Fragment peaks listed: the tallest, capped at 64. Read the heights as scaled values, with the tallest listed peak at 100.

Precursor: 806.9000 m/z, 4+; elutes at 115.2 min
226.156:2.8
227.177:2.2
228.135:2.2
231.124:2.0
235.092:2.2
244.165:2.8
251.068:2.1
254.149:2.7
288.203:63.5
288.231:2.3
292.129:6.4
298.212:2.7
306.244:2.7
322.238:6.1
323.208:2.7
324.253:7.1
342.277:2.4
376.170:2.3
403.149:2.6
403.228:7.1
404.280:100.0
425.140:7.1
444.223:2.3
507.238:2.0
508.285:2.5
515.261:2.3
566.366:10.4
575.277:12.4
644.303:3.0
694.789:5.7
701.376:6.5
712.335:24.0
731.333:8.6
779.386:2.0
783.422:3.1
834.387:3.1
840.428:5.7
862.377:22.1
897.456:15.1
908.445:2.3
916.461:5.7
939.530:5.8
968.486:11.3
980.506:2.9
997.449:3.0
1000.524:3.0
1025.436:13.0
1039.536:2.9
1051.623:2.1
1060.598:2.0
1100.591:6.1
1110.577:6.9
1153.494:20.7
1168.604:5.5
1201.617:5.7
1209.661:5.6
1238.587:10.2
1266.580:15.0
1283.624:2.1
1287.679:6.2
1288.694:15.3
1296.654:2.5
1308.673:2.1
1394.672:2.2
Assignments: 288.203 -> y2, 292.129 -> internal YQ, 403.228 -> y3, 425.140 -> internal HGDD, 444.223 -> b4, 515.261 -> b5, 575.277 -> y5, 644.303 -> b6, 712.335 -> y6, 731.333 -> b7, 779.386 -> b13 2+, 840.428 -> y7, 862.377 -> b8, 897.456 -> y8, 968.486 -> y9, 1025.436 -> b9, 1100.591 -> y19 2+, 1153.494 -> b10, 1168.604 -> y11, 1238.587 -> a11, 1266.580 -> b11, 1296.654 -> y12, 1394.672 -> b12
Putative IDs:
* SRAEAESMYQIKYEELQSLAGKHGDDLR (prob. 99%)
Mass error: +4.4 ppm
Matched intensity: 51%
Backbone bonds with an ion: 19 of 27
From protein: Keratin, type II cytoskeletal 8 (KRT8, P05787)
Protein positions: 274-301
Taxon: Homo sapiens
Neutral mass: 3223.571 Da
Order not shown by the fragments: S1-E4, E14-L16, S18-L19, G24-D25, L27-R28

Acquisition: Organism of origin: Homo sapiens. Recorded for this sample: material: colon mucosa biopsy (sigmoid); clinical group: ulcerative colitis (non-inflamed tissue); method: nanoLC C18, Q Exactive Plus, positive DDA, label-free. The protein sample was treated with trypsin for digestion. These are HCD spectra.